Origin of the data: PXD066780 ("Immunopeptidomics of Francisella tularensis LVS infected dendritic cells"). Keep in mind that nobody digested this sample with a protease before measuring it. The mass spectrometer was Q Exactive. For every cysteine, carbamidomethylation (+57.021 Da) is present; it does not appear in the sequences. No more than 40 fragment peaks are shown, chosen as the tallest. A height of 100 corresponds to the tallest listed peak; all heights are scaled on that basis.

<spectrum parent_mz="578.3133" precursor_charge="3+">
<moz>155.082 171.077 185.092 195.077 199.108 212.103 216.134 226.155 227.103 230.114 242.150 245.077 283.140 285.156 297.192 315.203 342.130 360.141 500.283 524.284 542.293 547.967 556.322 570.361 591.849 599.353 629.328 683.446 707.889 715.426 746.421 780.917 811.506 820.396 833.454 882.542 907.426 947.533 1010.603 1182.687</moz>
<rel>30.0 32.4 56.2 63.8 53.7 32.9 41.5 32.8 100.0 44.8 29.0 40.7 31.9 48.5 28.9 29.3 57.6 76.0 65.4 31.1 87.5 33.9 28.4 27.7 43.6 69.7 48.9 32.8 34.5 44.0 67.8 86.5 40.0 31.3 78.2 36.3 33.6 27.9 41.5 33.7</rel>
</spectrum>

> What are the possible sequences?
1) KVDKVIQAQTAYSANP, 0.99

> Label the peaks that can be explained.
230.114  y(2)
570.361  b(5)
683.446  b(6)
811.506  b(7)
882.542  b(8)
1010.603  b(9)
556.322  b(10)++
1182.687  b(11)
591.849  b(11)++
212.103  y(2)-H2O
283.140  y(3)-H2O
707.889  b(13)-H2O++
315.203  a(3)

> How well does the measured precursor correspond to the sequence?
The expected m/z is 578.3125, making the error +1.5 ppm.